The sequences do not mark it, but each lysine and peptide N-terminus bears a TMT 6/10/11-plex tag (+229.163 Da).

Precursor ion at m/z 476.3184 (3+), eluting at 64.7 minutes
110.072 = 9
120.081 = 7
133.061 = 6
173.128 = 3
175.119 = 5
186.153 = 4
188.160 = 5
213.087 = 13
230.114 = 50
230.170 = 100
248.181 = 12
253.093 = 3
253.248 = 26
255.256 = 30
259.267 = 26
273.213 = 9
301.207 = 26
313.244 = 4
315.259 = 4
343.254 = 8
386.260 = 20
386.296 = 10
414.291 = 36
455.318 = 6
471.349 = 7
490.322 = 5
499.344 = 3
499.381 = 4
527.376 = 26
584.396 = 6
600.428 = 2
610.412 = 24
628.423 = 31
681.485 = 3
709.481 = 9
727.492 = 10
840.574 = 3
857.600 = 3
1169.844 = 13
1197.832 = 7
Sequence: AILTVLKPN
Certainty: confident
Mods: only the fixed ones
Chemical formula: C61[13C]8H121N13[15N]2O16
Theoretical neutral mass: 1425.9325 Da
Error: +0.6 ppm
Intensity explained: 68%
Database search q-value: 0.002
What each peak is: {"y(1)": 133.06, "y(2)": 230.11, "b(1)": 301.21, "b(2)": 414.29, "b(3)": 527.38, "b(4)": 628.42, "b(5)": 727.49, "b(6)": 840.57, "b(7)": 1197.83, "y(2)-NH3": 213.09, "b(4)-H2O": 610.41, "b(5)-H2O": 709.48, "a(1)": 273.21, "a(2)": 386.30, "a(3)": 499.38, "a(4)": 600.43, "a(7)": 1169.84, "internal-KP": 455.32, "internal-LK": 471.35, "tag ion": 230.17}

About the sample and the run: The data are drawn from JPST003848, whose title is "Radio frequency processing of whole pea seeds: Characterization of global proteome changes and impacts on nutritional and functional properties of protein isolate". Derived from Lathyrus oleraceus subsp. oleraceus. Conditions of this sample: material: seed protein isolate. The protein sample was treated with trypsin for digestion. Analysis was carried out on Q Exactive.